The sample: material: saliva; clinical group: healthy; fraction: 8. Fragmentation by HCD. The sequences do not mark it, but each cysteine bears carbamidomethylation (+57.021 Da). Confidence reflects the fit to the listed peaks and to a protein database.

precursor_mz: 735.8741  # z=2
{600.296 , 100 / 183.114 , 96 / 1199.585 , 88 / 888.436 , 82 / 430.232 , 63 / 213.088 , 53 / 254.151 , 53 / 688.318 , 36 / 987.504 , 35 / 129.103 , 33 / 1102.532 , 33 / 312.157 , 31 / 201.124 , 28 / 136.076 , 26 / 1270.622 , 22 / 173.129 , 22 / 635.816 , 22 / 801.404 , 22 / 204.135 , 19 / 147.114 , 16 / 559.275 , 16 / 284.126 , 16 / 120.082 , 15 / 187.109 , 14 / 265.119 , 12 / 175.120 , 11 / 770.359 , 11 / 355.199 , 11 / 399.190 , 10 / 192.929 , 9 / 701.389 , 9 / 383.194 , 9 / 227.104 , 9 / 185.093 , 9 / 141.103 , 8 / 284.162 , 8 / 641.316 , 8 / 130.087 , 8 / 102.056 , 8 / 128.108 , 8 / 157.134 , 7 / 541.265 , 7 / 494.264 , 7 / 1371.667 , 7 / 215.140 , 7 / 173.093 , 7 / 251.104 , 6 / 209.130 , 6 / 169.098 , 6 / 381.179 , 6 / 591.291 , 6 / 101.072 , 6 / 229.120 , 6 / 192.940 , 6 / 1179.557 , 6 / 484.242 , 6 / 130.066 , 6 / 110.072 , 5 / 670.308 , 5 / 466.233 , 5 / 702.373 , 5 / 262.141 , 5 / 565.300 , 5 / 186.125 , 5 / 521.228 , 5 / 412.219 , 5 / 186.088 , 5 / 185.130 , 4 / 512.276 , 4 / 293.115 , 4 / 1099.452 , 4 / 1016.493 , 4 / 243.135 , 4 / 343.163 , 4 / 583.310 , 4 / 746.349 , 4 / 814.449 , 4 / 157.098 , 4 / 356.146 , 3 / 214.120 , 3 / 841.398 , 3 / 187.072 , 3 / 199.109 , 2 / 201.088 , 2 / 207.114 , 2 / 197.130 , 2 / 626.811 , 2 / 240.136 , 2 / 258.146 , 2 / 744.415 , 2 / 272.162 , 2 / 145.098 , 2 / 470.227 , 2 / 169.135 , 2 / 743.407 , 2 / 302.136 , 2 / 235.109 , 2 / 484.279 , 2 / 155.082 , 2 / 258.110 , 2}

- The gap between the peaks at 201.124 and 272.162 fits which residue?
  A residue mass of 71.037, that of alanine (A), matches the observed gap of 71.038.

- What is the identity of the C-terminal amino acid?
  Residue: lysine (K).

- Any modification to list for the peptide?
  Negative.

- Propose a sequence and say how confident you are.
  - VTAPDVSIEEPEGK (99%)

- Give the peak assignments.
  y1 147.114, y2 204.135, y4 430.232, y5 559.275, y6 688.318, y7 801.404, y8 888.436, y9 987.504, y10 1102.532, y11 1199.585, y11^2 600.296, y12 1270.622, y12^2 635.816, y13 1371.667, b2 201.124, b3 272.162, b5 484.242, b6 583.310, y1-18 129.103, y1-17 130.087, y2-18 186.125, y2-17 187.109, y4-18 412.219, y5-18 541.265, y6-18 670.308, y11-18^2 591.291, y12-18^2 626.811, b2-18 183.114, b3-18 254.151, b5-18 466.233, b6-18 565.300, a2 173.129, int AP-28 141.103, int TA-28 145.098, int TA-18 155.082, int AP 169.098, int TA 173.093, int PD-28 185.093, int EG 187.072, int EP-28 199.109, int PD 213.088, int IE-28 215.140, int EP 227.104, int IE 243.135, int APD 284.126, int DVS 302.136, int PDV 312.157, int EEP 356.146, int APDV 383.194, int PDVS 399.190, int PDVSI 512.276, int PDVSIE 641.316, imm. E 102.056

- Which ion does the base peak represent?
  m/z 600.296 corresponds to y11^2, i.e. the last 11 residues (PDVSIEEPEGK), charge 2+.

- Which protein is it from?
  Neuroblast differentiation-associated protein AHNAK (AHNAK, Q09666), residues 787 to 800.

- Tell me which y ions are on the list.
  y1, y2, y4, y5, y6, y7, y8, y9, y10, y11, y12 and y13.

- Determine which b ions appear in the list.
  b2, b3, b5 and b6.